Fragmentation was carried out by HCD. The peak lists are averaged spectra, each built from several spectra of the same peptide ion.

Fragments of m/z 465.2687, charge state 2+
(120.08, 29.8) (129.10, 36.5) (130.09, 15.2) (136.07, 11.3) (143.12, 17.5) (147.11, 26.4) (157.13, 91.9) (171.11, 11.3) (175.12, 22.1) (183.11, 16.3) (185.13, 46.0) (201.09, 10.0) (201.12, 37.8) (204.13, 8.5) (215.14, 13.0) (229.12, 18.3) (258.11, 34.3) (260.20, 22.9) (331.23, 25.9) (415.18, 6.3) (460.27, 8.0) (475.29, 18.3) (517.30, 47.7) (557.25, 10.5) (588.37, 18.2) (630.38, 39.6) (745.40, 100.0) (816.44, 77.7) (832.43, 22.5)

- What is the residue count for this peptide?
  It contains 9 residues.

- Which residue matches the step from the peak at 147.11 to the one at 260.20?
  The match is leucine or isoleucine (L/I): gap 113.09, residue mass 113.08.

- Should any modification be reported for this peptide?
  Negative.

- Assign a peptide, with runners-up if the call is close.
  1. LADIGEALK [high]

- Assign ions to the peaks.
  m/z 129.10: y1-H2O
m/z 130.09: y1-NH3
m/z 143.12: int(IG-CO)
m/z 147.11: y1
m/z 157.13: a2
m/z 171.11: int(IG)
m/z 185.13: b2
m/z 201.09: int(EA)
m/z 201.12: int(DI-CO)
m/z 229.12: int(DI)
m/z 258.11: int(GEA)
m/z 260.20: y2
m/z 331.23: y3
m/z 415.18: int(DIGE)
m/z 460.27: y4
m/z 517.30: y5
m/z 630.38: y6
m/z 745.40: y7
m/z 816.44: y8

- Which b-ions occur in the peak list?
  b2.

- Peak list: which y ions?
  y1, y2, y3, y4, y5, y6, y7 and y8.

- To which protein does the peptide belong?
  Succinate--CoA ligase [ADP-forming] subunit alpha (sucD, P0AGE9), residues 277 to 285.